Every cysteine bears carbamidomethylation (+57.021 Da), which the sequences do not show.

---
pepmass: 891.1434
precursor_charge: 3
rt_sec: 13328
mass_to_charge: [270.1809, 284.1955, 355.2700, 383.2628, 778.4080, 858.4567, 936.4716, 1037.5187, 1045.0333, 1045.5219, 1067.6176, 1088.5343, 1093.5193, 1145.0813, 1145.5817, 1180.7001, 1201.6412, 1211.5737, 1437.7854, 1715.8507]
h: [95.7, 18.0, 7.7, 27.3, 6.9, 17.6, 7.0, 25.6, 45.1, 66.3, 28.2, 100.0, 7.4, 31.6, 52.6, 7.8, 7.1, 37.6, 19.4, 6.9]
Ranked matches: {"VAVILSGCGVYDGAEIHESVITLLR": "90%"}
Modified residues: only the fixed ones
Theoretical neutral mass: 2670.4051 Da
Precursor error: +1.2 ppm
Explained intensity: 74%
Bonds covered: 8 of 24
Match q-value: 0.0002
Taxon: Pseudomonas putida
Neutral mass: 2670.408 Da
Order not fixed by the main ion series: V1-V3, G7-V10, Y11-D12, G13-E15, H17-R25
Assignments: 1088.5343 is y20^2 | 270.1809 is b3 | 1145.5817 is y21^2 M+1 | 1045.0333 is y19^2 | 1145.0813 is y21^2 | 1067.6176 is y9 | 383.2628 is b4 | 1437.7854 is y13 | 284.1955 is int AVI | 858.4567 is y15^2 | 1180.7001 is y10 | 355.2700 is a4 | 1201.6412 is y22^2

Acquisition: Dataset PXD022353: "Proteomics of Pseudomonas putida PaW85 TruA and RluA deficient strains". The sample comes from Pseudomonas putida KT2440. Conditions of this sample: strain: PaW85 (KT2440 isogenic); material: whole cells; genotype: rluA deletion; medium: M9 glucose + casamino acids; time: mid-log phase. Peptides were generated by digestion with trypsin. The spectra were recorded on LTQ Orbitrap XL.